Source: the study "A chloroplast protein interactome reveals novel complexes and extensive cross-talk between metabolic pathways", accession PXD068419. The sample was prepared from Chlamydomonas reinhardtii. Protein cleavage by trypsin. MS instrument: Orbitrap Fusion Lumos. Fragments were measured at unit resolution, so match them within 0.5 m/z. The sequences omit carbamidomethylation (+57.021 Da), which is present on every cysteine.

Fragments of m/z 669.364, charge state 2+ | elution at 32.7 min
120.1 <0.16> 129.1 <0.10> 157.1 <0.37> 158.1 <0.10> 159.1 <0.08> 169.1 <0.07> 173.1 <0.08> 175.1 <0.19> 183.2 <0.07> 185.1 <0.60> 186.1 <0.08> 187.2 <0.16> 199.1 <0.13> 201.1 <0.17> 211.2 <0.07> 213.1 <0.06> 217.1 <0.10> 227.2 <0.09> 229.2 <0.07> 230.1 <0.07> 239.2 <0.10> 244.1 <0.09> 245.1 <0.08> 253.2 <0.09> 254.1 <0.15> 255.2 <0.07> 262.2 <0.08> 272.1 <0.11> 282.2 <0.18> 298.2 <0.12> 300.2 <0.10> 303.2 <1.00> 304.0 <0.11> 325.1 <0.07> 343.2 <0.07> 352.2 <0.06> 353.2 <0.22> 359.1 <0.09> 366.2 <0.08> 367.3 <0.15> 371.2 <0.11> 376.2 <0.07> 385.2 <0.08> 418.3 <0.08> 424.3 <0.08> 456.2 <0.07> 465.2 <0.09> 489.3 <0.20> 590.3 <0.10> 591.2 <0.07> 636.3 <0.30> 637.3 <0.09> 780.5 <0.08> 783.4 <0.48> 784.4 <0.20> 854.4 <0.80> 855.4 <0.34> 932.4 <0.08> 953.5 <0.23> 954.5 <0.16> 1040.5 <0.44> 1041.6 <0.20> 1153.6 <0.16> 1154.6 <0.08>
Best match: LALSVAFFADGAR (99%)
Modifications: none
Chemical formula: C62H96N16O17
Theoretical neutral mass: 1336.7139 Da
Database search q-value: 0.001
Protein's organism: Chlamydomonas reinhardtii
Observed mass: 1336.713 Da
What each peak is:
* 303.2 = y3
* 854.4 = y8
* 185.1 = b2
* 783.4 = y7
* 1040.5 = y10
* 157.1 = a2 or y1-H2O
* 855.4 = y8 M+1
* 636.3 = y6
* 953.5 = y9
* 489.3 = y5
* 1041.6 = y10 M+1
* 784.4 = y7 M+1
* 175.1 = y1
* 1153.6 = y11
* 954.5 = y9 M+1
* 120.1 = immonium F
* 367.3 = b4-H2O
* 298.2 = b3
* 637.3 = y6 M+1
* 385.2 = b4
* 418.3 = y4
* 1154.6 = y11 M+1
* 456.2 = a5
* 229.2 = y2-NH3